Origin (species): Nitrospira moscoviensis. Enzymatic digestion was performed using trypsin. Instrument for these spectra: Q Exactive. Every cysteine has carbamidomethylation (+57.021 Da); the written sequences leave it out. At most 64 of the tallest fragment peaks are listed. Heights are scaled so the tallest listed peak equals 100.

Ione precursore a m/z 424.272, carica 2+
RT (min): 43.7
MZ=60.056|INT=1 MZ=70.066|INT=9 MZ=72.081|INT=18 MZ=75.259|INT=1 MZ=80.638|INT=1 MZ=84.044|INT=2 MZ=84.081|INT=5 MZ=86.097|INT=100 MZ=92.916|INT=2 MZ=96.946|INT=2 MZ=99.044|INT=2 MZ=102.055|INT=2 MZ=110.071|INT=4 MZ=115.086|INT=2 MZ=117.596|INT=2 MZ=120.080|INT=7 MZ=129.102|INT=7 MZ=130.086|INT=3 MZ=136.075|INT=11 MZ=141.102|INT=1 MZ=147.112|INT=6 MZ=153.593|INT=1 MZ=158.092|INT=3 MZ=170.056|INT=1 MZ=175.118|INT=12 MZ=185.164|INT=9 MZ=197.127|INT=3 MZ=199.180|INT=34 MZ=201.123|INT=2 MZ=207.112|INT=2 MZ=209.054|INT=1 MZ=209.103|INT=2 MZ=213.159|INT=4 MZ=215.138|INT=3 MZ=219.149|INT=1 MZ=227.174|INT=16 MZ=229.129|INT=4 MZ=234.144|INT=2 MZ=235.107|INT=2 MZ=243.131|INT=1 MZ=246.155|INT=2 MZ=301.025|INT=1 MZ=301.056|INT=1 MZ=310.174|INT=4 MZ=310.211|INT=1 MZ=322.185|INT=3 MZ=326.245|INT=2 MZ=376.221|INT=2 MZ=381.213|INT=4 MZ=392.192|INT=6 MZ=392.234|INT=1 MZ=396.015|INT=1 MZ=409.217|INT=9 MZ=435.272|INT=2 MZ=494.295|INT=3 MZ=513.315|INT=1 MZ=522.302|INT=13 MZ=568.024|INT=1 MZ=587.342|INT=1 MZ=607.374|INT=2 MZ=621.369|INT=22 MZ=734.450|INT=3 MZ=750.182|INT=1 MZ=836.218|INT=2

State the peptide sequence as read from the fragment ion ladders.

Since the precursor at m/z 424.272 has charge 2+, its neutral mass is 846.529 Da.

In the y series, reading runs from the C-terminus and begins at water plus a proton (19.018):
y1 175.118: +156.100 = R
y2 246.155: +71.037 = A
y3 409.217: +163.062 = Y
y4 522.302: +113.085 = L/I
y5 621.369: +99.067 = V
y6 734.450: +113.081 = L/I
From the final y ion to the whole peptide (MH+): 113.09 = L/I

Take a proton (1.007) as the start and read the b series from the N-terminus:
b2 227.174: +226.167 = possibly L/I + L/I
b3 326.245: +99.071 = V

Match: LLVIYAR, calculated mass 846.533 Da. Note that the steps do not separate L from I.

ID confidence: high
Annotation: 175.118 [y1] | 246.155 [y2] | 409.217 [y3] | 522.302 [y4] | 621.369 [y5] | 734.450 [y6] | 227.174 [b2] | 326.245 [b3] | 158.092 [y1-17] | 229.129 [y2-17] | 392.192 [y3-17] | 199.180 [a2] | 185.164 [int LV-28] | 207.112 [int YA-28] | 213.159 [int LV] | 235.107 [int YA] | 376.221 [int VIY] | 72.081 [Imm-V] | 86.097 [Imm-L/I] | 136.075 [Imm-Y]